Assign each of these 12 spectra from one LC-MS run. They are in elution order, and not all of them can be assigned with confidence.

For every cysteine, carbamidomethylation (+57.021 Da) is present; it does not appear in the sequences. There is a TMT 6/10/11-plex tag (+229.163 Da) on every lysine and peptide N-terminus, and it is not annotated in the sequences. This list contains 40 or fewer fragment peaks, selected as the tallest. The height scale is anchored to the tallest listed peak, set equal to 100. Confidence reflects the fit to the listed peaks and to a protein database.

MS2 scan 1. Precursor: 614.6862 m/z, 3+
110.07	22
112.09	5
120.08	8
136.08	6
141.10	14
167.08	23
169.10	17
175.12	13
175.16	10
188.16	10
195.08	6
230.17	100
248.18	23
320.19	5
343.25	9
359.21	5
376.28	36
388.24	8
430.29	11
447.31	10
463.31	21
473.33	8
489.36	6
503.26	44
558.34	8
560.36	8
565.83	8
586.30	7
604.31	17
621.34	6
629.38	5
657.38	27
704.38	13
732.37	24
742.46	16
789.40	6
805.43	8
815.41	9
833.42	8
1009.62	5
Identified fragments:
mz,ion
376.28,y1
463.31,y2
560.36,y3
629.38,y4
742.46,y5
1009.62,y8
388.24,b2
503.26,b3
604.31,b4
732.37,b5
833.42,b6
586.30,b4-H2O
815.41,b6-H2O
704.38,a5
805.43,a6
230.17,intact tag
ID: GTDTQTPAVLS[-18.0106]PSK 0.90
Monoisotopic mass: 1841.0300 Da
Error: +3.7 ppm
Cleavages seen: 10 of 13
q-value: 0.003
Protein: 28S rRNA (cytosine(4447)-C(5))-methyltransferase (NOP2, P46087)

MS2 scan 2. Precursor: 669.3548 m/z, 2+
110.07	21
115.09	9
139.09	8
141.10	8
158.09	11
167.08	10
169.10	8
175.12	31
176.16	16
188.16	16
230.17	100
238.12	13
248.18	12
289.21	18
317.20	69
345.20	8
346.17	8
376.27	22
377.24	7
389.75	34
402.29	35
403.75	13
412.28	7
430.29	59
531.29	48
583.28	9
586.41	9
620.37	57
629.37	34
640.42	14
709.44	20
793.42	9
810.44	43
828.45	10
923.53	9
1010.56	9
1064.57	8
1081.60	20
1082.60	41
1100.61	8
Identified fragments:
mz,ion
175.12,y1
531.29,y5
317.20,b1
430.29,b2
640.42,b4
158.09,y1-NH3
346.17,y3-NH3
810.44,y8-H3PO4
923.53,y9-H3PO4
412.28,b2-H2O
709.44,b5-H3PO4
289.21,a1
402.29,a2
620.37,precursor-H3PO4 2+
141.10,int PA-CO
169.10,int PA
230.17,intact tag
ID: SLPLS[+79.9663]PASTR 0.99
Monoisotopic mass: 1336.6955 Da
Error: -0.3 ppm
Cleavages seen: 5 of 9
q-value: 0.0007
Protein: Nuclear factor NF-kappa-B p105 subunit (NFKB1, P19838)

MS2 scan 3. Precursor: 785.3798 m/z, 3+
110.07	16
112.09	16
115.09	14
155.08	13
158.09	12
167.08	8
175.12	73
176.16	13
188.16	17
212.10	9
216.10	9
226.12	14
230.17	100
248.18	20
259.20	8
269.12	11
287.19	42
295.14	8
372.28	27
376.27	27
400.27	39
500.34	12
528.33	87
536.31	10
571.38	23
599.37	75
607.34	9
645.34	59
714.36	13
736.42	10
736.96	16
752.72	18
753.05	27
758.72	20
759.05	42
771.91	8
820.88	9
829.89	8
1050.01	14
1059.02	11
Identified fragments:
mz,ion
175.12,y1
645.34,y5
287.19,b1
400.27,b2
528.33,b3
599.37,b4
158.09,y1-NH3
714.36,y6-H3PO4
736.42,b6-NH3
259.20,a1
372.28,a2
500.34,a3
571.38,a4
752.72,precursor-H3PO4 3+
155.08,int PG
212.10,int PGG
216.10,int SQ
226.12,int APG
112.09,imm. R-NH3
230.17,intact tag
753.05,precursor-H3PO4 3+ isotope
ID: GIQAPGGTSQMERS[+79.9663]PMLER 0.85; anything else 0.15
Monoisotopic mass: 2353.1123 Da
Error: +2.3 ppm
Cleavages seen: 6 of 18
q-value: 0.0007
Protein: Synaptopodin (SYNPO, Q8N3V7)

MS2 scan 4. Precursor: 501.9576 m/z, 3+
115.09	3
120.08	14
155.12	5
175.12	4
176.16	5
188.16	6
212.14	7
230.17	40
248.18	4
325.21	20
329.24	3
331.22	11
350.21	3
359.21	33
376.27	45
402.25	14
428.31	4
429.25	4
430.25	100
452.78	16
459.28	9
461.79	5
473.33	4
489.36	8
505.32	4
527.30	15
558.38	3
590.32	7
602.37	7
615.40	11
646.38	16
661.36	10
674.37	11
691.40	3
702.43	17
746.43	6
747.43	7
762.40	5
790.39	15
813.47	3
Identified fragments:
mz,ion
376.27,y1
489.36,y2
558.38,y3
615.40,y4
702.43,y5
359.21,b1
430.25,b2
527.30,b3
674.37,b4
813.47,y6-NH3
331.22,a1
402.25,a2
646.38,a4
120.08,imm. F
230.17,intact tag
ID: EAPFQSGS[-18.0106]LK 0.85; anything else 0.15
Monoisotopic mass: 1502.8499 Da
Error: +0.7 ppm
Cleavages seen: 9 of 9
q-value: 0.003
Protein: Ras association domain-containing protein 8 (RASSF8, Q8NHQ8)

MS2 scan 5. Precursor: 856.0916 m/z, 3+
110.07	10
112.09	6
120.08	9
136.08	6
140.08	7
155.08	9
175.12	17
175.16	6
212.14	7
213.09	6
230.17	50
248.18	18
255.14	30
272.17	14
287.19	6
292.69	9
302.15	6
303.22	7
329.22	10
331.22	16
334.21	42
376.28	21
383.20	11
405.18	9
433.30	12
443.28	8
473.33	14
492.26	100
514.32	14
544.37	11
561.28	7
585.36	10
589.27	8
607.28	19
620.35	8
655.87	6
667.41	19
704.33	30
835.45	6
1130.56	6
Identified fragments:
mz,ion
175.12,y1
272.17,y2
492.26,y4
331.22,b1
292.69,b3 2+
383.20,b4 2+
255.14,y2-NH3
589.27,y5-NH3
667.41,b4-H3PO4
334.21,b4-H3PO4 2+
303.22,a1
155.08,int PG
302.15,int PGF
112.09,imm. R-NH3
120.08,imm. F
136.08,imm. Y
230.17,intact tag
ID: TPRT[+79.9663]PTTPGFAAQNLPNGYPR via the M+1 peak 0.65; anything else 0.35

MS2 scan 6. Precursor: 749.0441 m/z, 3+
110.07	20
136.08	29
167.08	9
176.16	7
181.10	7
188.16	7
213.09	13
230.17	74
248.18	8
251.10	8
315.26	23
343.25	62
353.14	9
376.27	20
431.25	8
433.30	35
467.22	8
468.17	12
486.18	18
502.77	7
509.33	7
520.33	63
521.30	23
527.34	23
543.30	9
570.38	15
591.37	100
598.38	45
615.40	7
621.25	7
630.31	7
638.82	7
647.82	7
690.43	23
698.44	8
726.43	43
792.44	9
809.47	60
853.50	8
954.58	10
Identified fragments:
mz,ion
376.27,y1
433.30,y2
520.33,y3
591.37,y4
690.43,y5
853.50,y6
343.25,b1
527.34,b3
598.38,b4
726.43,b5
509.33,b3-H2O
809.47,b6-H3PO4
315.26,a1
570.38,a4
698.44,a5
213.09,int PN[+0.9840]
486.18,int PN[+0.9840]GTD
136.08,imm. Y
230.17,intact tag
ID: LPSAQT[+79.9663]PN[+0.9840]GTDYVASGK 0.85; anything else 0.15
Monoisotopic mass: 2244.1081 Da
Error: +1.1 ppm
Cleavages seen: 10 of 16
Protein: Protein PRRC2C (PRRC2C, Q9Y520)

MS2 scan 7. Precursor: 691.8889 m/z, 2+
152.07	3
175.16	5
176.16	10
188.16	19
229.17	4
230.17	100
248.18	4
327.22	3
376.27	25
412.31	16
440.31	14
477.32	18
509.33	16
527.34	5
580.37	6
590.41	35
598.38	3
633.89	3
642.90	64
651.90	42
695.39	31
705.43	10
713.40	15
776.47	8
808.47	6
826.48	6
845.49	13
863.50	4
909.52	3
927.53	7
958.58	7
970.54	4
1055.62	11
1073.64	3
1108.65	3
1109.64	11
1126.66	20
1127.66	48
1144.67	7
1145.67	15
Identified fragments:
mz,ion
376.27,y1
477.32,y2
590.41,y3
705.43,y4
776.47,y5
327.22,b1
440.31,b2
845.49,y6-H3PO4
958.58,y7-H3PO4
509.33,b3-H3PO4
580.37,b4-H3PO4
695.39,b5-H3PO4
808.47,b6-H3PO4
909.52,b7-H3PO4
412.31,a2
642.90,precursor-H3PO4 2+
230.17,intact tag
ID: PLS[+79.9663]ADLTK 0.99
Monoisotopic mass: 1381.7624 Da
Error: +0.6 ppm
Cleavages seen: 7 of 7
Protein: Uncharacterized protein KIAA1671 (KIAA1671, Q9BY89)

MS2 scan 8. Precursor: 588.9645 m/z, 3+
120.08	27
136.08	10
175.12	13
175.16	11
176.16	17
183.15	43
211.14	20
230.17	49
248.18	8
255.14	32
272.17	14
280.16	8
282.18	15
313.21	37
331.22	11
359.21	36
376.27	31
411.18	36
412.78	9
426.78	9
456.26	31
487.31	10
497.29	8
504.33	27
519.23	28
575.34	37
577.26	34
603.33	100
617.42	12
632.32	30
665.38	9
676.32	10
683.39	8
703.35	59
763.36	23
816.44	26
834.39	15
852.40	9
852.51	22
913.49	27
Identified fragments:
mz,ion
175.12,y1
272.17,y2
519.23,y4
632.32,y5
703.35,y6
816.44,y7
913.49,y8
411.18,b1
852.40,b6
255.14,y2-NH3
497.29,b3-H3PO4
577.26,b3-H2O
676.32,b4-H2O
683.39,b5-H3PO4
763.36,b5-H2O
834.39,b6-H2O
282.18,int APL
230.17,intact tag
ID: T[+79.9663]PSVSAPLALSCPR 0.98
Monoisotopic mass: 1763.8844 Da
Error: -7.2 ppm
Cleavages seen: 8 of 13
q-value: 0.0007
Protein: LIM domain-containing protein 1 (LIMD1, Q9UGP4)

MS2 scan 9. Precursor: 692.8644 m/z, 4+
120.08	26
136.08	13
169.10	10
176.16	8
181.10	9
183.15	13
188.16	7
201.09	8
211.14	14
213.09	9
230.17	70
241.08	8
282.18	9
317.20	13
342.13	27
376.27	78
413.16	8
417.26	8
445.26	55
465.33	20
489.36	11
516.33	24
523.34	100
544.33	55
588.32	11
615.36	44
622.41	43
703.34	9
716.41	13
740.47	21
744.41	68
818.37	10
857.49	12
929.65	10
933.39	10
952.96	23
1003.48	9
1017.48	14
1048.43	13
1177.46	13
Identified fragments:
mz,ion
376.27,y1
523.34,y2
622.41,y3
317.20,b1
445.26,b2
544.33,b3
615.36,b4
744.41,b5
857.49,b6
952.96,b13 2+
1017.48,b14 2+
417.26,a2
516.33,a3
716.41,a5
201.09,int AE
588.32,int DDK
703.34,int DDDK
120.08,imm. F
230.17,intact tag
ID: SQVAELN[+0.9840]DDDKDDEIVFK 0.85; anything else 0.15
Monoisotopic mass: 2767.4372 Da
Error: -3.1 ppm
Cleavages seen: 11 of 17
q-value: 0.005
Protein: MKI67 FHA domain-interacting nucleolar phosphoprotein (NIFK, Q9BYG3)

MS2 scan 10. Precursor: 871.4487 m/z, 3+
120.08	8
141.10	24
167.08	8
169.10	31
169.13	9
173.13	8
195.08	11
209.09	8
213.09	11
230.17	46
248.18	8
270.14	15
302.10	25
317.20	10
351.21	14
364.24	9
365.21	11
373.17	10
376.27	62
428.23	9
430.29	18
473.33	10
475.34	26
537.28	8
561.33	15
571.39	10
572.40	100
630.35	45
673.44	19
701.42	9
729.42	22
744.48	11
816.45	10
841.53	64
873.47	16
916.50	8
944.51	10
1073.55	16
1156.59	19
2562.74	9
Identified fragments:
mz,ion
376.27,y1
475.34,y2
572.40,y3
673.44,y4
744.48,y5
841.53,y6
317.20,b1
430.29,b2
561.33,b3
630.35,b4-H3PO4
729.42,b5-H3PO4
816.45,b6-H3PO4
873.47,b7-H3PO4
944.51,b8-H3PO4
1073.55,b9-H3PO4
141.10,int PA-CO
169.10,int PA
270.14,int PAT
302.10,int N[+0.9840]GE
373.17,int TVN[+0.9840]G
230.17,intact tag
ID: SLMS[+79.9663]VSGAETVN[+0.9840]GEVPATPVK 0.80; SLMS[+79.9663]VSGAETVNGEVPATPVK via the M+1 peak 0.10
Protein: RELT-like protein 1 (RELL1, Q8IUW5)

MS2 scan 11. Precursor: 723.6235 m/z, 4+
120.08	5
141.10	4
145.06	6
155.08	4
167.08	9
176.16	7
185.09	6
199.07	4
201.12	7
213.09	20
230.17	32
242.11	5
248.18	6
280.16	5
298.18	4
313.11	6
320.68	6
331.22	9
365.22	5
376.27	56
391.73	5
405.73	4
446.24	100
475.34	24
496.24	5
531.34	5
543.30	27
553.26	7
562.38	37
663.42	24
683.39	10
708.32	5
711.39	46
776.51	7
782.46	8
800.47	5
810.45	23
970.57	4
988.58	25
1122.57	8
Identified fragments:
mz,ion
376.27,y1
475.34,y2
562.38,y3
663.42,y4
776.51,y5
988.58,y7
331.22,b1
446.24,b2
543.30,b3
711.39,b5
810.45,b6
970.57,y7-H2O
1122.57,b10-H3PO4
683.39,a5
782.46,a6
155.08,int GP
167.08,int PS-H2O
185.09,int PS
201.12,int SI
213.09,int DP
242.11,int GPS
280.16,int PSI-H2O
298.18,int PSI
365.22,int PPAV
230.17,intact tag
ID: TDPPAVN[+0.9840]GAS[+79.9663]LGPSISEPDLTSVK 0.80; anything else 0.20

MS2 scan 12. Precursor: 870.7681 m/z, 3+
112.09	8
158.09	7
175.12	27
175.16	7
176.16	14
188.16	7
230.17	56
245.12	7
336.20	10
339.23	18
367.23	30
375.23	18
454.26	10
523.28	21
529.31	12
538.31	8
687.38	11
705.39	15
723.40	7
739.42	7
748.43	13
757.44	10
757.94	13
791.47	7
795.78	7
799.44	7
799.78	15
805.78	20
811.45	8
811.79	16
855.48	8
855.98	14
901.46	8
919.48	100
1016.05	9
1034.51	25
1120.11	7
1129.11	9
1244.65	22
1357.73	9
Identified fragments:
mz,ion
175.12,y1
375.23,y3
367.23,b1
454.26,b2
158.09,y1-NH3
245.12,y2-NH3
901.46,y9-H3PO4
523.28,b3-H2O
723.40,b5-H3PO4
538.31,b8-H3PO4 2+
757.44,b12-H3PO4 2+
339.23,a1
112.09,imm. R-NH3
230.17,intact tag
757.94,b12-H3PO4 2+ isotope
ID: HSSIS[+79.9663]PVRLPLN[+0.9840]S[+79.9663]SLGAELSR 0.80; anything else 0.20

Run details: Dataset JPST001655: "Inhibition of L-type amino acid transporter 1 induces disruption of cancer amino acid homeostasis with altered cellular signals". Organism(s): Homo sapiens. Sample details: material: biliary tract cancer cells; strain: KKU-100; time: 30 min; extract: Fe(III)-IMAC phosphopeptide enrichment. Digestion protease: trypsin. Acquisition instrument: Q Exactive.